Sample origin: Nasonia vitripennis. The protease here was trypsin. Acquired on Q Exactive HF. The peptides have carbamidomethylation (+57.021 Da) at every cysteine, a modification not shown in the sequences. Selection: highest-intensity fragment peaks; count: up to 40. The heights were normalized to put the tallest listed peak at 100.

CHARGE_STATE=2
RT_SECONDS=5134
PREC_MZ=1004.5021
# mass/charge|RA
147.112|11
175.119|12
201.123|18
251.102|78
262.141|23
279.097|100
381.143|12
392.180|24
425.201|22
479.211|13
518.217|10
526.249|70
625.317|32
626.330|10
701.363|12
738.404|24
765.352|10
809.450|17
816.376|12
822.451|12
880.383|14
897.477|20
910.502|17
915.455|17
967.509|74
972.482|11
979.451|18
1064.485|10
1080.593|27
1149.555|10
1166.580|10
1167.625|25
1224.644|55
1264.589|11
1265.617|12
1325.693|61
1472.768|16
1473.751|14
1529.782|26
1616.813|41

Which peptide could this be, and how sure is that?
DYISGFTGSLGTALVTYDK
P(correct): 0.99
Other possibilities: n/a

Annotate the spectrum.
147.112 (y(1) +K), 262.141 (y(2) +D), 425.201 (y(3) +Y), 526.249 (y(4) +T), 625.317 (y(5) +V), 738.404 (y(6) +L), 967.509 (y(9) +GTA), 1080.593 (y(10) +L), 1167.625 (y(11) +S), 1224.644 (y(12) +G), 1325.693 (y(13) +T), 1472.768 (y(14) +F), 1529.782 (y(15) +G), 1616.813 (y(16) +S), 279.097 (b(2) +DY), 392.180 (b(3) +I), 479.211 (b(4) +S), 251.102 (a(2)), 201.123 (internal IS)